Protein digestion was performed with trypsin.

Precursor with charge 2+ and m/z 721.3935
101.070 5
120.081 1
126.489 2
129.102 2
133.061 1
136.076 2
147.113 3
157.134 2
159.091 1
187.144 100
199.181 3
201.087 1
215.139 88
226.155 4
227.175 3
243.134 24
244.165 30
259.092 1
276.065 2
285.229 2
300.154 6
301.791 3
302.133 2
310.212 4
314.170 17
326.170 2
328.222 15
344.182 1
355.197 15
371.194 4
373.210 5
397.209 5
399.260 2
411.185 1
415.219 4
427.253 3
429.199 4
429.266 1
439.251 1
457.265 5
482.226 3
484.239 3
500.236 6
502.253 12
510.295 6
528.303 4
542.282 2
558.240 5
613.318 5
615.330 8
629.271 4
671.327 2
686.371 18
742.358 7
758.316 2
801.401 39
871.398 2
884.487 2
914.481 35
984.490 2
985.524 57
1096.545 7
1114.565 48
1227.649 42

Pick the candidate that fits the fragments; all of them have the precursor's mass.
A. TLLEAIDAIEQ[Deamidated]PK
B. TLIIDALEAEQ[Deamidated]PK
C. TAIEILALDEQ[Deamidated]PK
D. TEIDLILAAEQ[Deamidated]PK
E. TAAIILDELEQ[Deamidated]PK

TLLEAIDAIEQ[Deamidated]PK, listed as A. Matched b and y fragment ions: 15 for A, 8 for B, 8 for C, 5 for D and 5 for E.

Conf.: 0.99
Peak labels: 187.144 a2, 215.139 b2, 985.524 y9, 1114.565 y10, 1227.649 y11, 801.401 y7, 914.481 y8, 244.165 y2, 243.134 int(LE), 686.371 y6, 314.170 int(LEA), 328.222 b3, 355.197 y3-H2O, 502.253 y4, 615.330 y5, 1096.545 y10-H2O, 510.295 b5-H2O, 300.154 int(AID), 373.210 y3, 457.265 b4, 429.199 int(EAID), 528.303 b5, 226.155 y2-H2O, 310.212 b3-H2O, 371.194 int(AIDA), 199.181 int(LL-CO), 427.253 int(LLEA), 227.175 int(LL), 484.239 y4-H2O, 147.113 y1, 129.102 y1-H2O, 201.087 int(EA), 439.251 b4-H2O, 259.092 int(EQ[Deamidated])